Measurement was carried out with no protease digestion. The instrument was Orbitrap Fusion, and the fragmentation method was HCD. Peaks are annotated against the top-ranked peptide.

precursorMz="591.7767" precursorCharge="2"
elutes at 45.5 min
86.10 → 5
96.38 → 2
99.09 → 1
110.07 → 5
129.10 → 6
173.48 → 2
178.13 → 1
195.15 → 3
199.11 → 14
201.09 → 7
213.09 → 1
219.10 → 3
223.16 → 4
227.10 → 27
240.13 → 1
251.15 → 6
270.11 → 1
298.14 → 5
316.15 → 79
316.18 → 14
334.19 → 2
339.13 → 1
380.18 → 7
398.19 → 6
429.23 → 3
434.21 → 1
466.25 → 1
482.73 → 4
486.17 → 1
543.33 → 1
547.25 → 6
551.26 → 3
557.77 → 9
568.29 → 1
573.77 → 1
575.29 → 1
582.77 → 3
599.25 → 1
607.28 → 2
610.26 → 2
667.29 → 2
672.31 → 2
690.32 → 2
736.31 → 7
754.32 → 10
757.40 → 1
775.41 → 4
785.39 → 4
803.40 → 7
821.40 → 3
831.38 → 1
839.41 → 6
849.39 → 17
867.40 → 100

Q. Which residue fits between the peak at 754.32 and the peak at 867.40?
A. Here the gap is 113.08, a match for leucine or isoleucine (L/I) with its residue mass of 113.08.

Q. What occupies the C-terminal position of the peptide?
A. That is alanine (A).

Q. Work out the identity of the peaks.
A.
y2 +EA 219.10
y3 +P 316.15
y4 +L 429.23
b2 +HL 251.15
b3 +M(+15.99) 398.19
b5 +PD 610.26
b6 +G 667.29
b7 +S 754.32
b8 +L 867.40
b8++ 434.21
b9++ +P 482.73
b10++ +E 547.25
y2-H2O 201.09
y3-H2O 298.14
b3-CH4SO 334.19
b3-H2O 380.18
b7-CH4SO 690.32
b7-H2O 736.31
b8-CH4SO 803.40
b8-H2O 849.39
a2 223.16
a8 839.41
p-H2O++ 582.77
int(PE-CO) 199.11
int(PD) 213.09
int(PE) 227.10
int(PDG) 270.11
Imm-L/I 86.10
Imm-H 110.07

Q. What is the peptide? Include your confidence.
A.
- HLM(+15.99)PDGSLPEA | 0.99

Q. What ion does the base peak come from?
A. mz=867.40; ion=b8; description=the first 8 residues (HLMPDGSL), charge 1+

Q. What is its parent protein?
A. Sphingomyelin phosphodiesterase (SMPD1, P17405), residues 611 to 621.